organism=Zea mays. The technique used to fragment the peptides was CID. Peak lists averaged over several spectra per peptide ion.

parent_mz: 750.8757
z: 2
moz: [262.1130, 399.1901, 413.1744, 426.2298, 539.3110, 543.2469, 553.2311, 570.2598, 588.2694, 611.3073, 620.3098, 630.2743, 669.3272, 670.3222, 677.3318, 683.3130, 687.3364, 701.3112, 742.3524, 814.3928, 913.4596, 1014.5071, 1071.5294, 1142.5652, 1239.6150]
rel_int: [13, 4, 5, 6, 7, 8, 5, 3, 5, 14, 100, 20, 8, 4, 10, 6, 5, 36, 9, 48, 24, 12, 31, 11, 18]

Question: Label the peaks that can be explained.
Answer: 399.19 (y3), 543.25 (y5), 630.27 (y6), 701.31 (y7), 814.39 (y8), 913.46 (y9), 1014.51 (y10), 1071.53 (y11), 1142.57 (y12), 677.33 (y14^2), 262.11 (b2), 588.27 (b6), 687.34 (b7), 413.17 (b4-NH3), 570.26 (b6-H2O), 669.33 (b7-H2O), 742.35 (parent-NH3^2), 426.23 (int PAGTV), 539.31 (int PAGTVI), 670.32 (b7-H2O M+1)

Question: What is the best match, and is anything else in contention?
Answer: {"FNPAGTVIASGSHDK": 0.99}